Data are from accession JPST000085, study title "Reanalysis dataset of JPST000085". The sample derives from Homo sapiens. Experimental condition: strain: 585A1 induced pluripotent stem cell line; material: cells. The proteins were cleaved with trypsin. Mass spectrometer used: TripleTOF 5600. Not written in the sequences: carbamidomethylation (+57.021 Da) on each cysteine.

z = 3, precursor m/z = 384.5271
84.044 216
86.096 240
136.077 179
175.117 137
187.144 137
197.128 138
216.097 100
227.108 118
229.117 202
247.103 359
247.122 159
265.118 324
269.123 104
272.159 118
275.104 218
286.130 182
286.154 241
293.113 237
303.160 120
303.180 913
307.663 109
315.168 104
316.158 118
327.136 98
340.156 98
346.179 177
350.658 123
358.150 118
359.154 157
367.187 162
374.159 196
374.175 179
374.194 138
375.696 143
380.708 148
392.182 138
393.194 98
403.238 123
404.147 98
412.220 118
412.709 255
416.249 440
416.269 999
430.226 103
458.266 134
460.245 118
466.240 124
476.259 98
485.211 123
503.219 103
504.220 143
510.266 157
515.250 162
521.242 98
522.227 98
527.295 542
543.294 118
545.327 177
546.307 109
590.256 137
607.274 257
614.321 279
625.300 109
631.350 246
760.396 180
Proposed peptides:
1) EYVESQLQR (confidence 0.99)
Mods: none
Formula: C49H78N14O18
Error: -2.1 ppm
Explained intensity: 49%
Cleavages seen: 6 of 8
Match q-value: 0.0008
Protein match: Thioredoxin domain-containing protein 5 (TXNDC5, Q8NBS9)
Residues: 288-296
Organism: Homo sapiens
Annotated peaks: 84.044 -> imm. E-H2O, 86.096 -> imm. L/I, 136.077 -> imm. Y, 175.117 -> y1, 216.097 -> SQ internal, 229.117 -> VE internal, 265.118 -> a2, 275.104 -> b2-H2O, 286.154 -> y2-NH3, 293.113 -> b2, 303.180 -> y2, 307.663 -> y5-NH3(2+), 374.175 -> b3-H2O, 380.708 -> y6(2+), 392.182 -> b3, 416.269 -> y3, 503.219 -> b4-H2O, 527.295 -> y4-NH3, 590.256 -> b5-H2O, 614.321 -> y5-NH3, 631.350 -> y5, 760.396 -> y6